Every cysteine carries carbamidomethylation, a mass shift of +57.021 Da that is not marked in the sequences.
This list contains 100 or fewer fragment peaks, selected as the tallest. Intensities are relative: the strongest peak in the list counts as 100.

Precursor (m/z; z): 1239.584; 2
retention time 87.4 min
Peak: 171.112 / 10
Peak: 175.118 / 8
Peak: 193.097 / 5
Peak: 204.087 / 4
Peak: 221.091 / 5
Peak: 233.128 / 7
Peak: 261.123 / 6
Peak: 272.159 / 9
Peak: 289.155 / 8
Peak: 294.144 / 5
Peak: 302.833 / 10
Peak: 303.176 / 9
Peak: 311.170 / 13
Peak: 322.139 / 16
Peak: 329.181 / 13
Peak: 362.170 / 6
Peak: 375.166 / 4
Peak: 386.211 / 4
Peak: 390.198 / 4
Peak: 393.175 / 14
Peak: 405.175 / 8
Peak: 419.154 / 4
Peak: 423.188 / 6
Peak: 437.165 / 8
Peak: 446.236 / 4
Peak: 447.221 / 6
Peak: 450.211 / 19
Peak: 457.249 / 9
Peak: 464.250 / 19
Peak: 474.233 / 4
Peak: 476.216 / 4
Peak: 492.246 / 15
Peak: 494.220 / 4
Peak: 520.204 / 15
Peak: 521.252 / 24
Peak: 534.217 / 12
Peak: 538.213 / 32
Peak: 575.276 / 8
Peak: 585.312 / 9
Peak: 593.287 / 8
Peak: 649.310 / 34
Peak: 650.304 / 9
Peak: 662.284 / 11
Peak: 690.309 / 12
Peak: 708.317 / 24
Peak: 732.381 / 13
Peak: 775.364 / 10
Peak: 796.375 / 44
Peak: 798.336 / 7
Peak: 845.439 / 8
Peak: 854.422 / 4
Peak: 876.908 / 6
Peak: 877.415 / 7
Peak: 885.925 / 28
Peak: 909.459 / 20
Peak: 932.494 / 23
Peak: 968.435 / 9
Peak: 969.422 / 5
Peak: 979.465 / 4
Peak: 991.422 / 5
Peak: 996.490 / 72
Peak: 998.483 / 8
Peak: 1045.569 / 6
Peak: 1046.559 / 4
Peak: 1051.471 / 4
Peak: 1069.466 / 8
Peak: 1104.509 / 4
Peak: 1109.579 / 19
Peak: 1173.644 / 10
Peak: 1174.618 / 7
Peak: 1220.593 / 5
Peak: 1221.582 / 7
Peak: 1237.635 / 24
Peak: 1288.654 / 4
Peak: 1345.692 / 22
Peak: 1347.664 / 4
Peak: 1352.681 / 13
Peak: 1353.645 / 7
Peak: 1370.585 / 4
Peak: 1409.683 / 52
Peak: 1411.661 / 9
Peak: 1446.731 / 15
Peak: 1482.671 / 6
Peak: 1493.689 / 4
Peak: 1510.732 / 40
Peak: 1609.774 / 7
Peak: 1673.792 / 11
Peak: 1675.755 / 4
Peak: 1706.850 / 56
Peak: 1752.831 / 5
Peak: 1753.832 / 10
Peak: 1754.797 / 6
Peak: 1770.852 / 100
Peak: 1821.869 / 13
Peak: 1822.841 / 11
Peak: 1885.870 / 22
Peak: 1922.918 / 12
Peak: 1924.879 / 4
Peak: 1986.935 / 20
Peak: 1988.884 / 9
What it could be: {"AVTGYTDPYTGDQISLFQAM(ox)QR": "99%"}
PTMs: oxidation on M20
Chemical formula: C108H164N28O37S
Calculated mass: 2477.1533 Da
Bond coverage: 19 of 21
Observed mass: 2477.153 Da
Peaks accounted for:
1770.85,y15
996.49,y8
1706.85,y15-CH4SO
1409.68,y12
796.38,y6
1510.73,y13
649.31,y5
885.93,y15++
1237.64,y10
708.32,b7
521.25,y4
932.49,y8-CH4SO
1885.87,y16
1345.69,y12-CH4SO
909.46,y7
1986.94,y17
1109.58,y9
450.21,y3
464.25,a5
322.14,TGY internal
492.25,b5
1446.73,y13-CH4SO
732.38,y6-CH4SO
311.17,b4-H2O
1821.87,y16-CH4SO
329.18,b4
1922.92,y17-CH4SO
690.31,b7-H2O
534.22,PYTGD internal
1673.79,y14
1753.83,y15-NH3
171.11,b2
303.18,y2
272.16,b3
585.31,y5-CH4SO
968.44,b9
457.25,y4-CH4SO
175.12,y1
437.17,GYTD internal
575.28,b6-H2O
593.29,b6
233.13,PY-CO internal
877.42,y15-NH3++
362.17,PYT internal
261.12,PY internal
423.19,TGYT internal
1482.67,b14
221.09,GY internal
1220.59,y10-NH3
193.10,GY-CO internal
1752.83,y15-H2O
474.23,b5-H2O
1493.69,y13-NH3
386.21,y3-CH4SO
1288.65,y11-CH4SO
1051.47,b10-H2O
979.47,y8-NH3

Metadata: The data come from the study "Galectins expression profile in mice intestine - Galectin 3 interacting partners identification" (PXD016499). Sample organism: Mus musculus. The sample: strain: C57BL/6; material: jejunum enterocytes. The peptides come from proteins digested with trypsin. Fragmented using HCD.